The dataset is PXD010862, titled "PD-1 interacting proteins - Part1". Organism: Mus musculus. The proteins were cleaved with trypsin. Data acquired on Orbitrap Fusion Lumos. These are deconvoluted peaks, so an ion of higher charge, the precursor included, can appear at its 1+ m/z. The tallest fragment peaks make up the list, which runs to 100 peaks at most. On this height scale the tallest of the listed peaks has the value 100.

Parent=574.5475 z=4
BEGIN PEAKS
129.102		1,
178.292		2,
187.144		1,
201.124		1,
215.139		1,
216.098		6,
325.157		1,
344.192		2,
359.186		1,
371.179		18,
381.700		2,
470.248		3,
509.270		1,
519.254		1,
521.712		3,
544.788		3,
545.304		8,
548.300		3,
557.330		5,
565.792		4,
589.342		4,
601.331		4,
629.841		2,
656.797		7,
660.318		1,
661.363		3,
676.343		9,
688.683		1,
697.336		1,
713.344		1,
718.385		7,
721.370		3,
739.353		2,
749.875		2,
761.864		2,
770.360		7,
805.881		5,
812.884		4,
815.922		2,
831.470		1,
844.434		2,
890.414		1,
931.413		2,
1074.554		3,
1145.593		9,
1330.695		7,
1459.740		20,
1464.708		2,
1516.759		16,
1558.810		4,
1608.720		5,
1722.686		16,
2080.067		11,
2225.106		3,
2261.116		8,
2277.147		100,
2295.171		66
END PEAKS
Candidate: QKHSQAVEELADQLEQTK[Carbamidomethyl]R
ID confidence: doubtful, 35%
Observed mass: 2294.161 Da
Explained peaks:
precursor: 2295.171
y(12): 1516.759
y(9): 1145.593
y(5): 718.385
y(4): 589.342
y(8): 1074.554
b(13): 1464.708
y(10)^2+: 629.841
y(12)-H2O^2+: 749.875
b(7)-NH3^2+: 381.700
b(9)^2+: 519.254
b(12)-NH3^2+: 660.318
y(6): 831.470